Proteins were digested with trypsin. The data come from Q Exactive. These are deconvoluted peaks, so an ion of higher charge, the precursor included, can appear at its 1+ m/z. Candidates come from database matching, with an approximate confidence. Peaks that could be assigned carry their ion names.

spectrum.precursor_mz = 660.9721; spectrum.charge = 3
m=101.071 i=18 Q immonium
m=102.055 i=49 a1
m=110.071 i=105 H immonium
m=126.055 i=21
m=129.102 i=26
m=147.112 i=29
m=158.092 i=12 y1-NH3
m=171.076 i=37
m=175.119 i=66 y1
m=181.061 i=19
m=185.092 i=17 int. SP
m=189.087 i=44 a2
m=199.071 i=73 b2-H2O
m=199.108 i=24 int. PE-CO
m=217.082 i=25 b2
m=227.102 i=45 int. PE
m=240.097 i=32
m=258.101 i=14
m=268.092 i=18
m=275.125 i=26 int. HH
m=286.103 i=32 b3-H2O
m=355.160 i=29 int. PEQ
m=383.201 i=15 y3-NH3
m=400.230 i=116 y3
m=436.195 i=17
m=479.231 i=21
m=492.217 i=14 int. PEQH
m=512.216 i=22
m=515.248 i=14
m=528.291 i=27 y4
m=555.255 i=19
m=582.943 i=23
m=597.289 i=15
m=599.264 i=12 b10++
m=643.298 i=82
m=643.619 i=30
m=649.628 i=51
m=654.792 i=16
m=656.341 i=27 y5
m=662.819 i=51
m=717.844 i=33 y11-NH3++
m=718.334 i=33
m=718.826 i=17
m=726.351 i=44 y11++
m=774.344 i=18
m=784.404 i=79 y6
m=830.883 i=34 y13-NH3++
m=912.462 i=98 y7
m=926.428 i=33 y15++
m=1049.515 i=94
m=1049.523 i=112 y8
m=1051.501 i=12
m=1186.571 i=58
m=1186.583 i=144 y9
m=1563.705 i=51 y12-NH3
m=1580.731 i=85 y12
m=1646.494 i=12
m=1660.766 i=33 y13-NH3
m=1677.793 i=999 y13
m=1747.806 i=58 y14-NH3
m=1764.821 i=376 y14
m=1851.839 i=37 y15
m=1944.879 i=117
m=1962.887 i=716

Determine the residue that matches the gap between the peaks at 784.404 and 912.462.
The match is glutamine (Q): gap 128.058, residue mass 128.059.

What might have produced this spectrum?
1. ESSPEQHHHQQQQPQR - 99%

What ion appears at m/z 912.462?
m/z 912.462 is due to y7, that is, the last 7 residues (QQQQPQR), charge 1+.

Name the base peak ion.
The ion y13 accounts for m/z 1677.793: the last 13 residues (PEQHHHQQQQPQR), charge 1+.

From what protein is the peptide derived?
Desmin (desma, F1R8W3), residues 424 to 439.